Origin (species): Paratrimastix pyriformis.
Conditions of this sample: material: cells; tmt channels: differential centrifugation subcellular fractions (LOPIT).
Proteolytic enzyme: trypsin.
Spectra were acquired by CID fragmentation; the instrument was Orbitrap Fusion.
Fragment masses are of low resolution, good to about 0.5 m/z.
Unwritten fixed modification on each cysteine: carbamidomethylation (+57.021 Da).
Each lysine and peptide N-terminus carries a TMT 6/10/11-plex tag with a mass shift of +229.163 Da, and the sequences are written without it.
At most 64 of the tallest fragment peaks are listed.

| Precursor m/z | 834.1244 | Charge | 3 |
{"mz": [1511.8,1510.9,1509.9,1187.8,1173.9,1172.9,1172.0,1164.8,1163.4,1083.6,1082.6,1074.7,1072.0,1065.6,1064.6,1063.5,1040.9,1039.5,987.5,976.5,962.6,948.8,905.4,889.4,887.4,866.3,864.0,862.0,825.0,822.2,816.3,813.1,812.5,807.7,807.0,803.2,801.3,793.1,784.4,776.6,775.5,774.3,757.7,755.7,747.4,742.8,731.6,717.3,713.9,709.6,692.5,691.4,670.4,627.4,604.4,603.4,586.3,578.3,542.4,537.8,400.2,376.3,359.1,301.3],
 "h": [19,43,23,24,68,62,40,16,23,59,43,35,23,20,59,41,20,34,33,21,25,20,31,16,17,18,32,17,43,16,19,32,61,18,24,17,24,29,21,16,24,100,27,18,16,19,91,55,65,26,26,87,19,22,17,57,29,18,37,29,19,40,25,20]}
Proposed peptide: APPPVPAQSPDMPVLGPDEK [99%]
Precursor mass error: +2.6 ppm
Explained intensity: 41%
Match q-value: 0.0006
Protein's organism: Paratrimastix pyriformis
Ions assigned: 774.3 y5, 691.4 b5, 713.9 y11 2+, 1083.6 y8, 717.3 y4, 1063.5 b19 2+, 376.3 y1, 542.4 y8 2+, 1074.7 b9, 987.5 b8, 864.0 b15 2+, 905.4 y15 2+, 586.3 b10 2+, 537.8 b9 2+, 757.7 y12 2+ or b13 2+, 709.6 b12 2+, 692.5 b5 M+1, 359.1 y4 2+ or y1-NH3, 775.5 y5 M+1, 301.3 b1, 807.7 b14 2+, 887.4 y6